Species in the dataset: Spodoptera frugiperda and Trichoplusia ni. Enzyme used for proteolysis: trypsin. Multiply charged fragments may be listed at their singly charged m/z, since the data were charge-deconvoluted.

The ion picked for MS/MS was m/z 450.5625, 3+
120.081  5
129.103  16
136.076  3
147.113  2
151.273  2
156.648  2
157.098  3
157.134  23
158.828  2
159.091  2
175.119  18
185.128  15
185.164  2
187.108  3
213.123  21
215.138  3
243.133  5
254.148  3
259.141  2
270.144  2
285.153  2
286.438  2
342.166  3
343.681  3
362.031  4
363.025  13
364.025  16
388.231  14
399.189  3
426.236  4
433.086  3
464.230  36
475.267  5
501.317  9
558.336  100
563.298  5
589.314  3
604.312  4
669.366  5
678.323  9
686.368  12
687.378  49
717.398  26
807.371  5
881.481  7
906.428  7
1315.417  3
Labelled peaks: 175.119 = y1, 464.230 = y4, 563.298 = y5, 678.323 = y6, 807.371 = y7, 906.428 = y8, 157.098 = b2, 259.141 = y2-NH3, 426.236 = b5-H2O, 129.103 = a2
Possible identities:
1. GVTSVVEDVGMTR: secure, 99%
Modified residues: none; Formula: C55H96N16O21S; Precursor mass error: +0.0 ppm; Matched intensity: 22%; Bonds covered: 7 of 12; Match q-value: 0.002; Order not fixed by the main ion series: G1-V2, T3-V5, G10-T12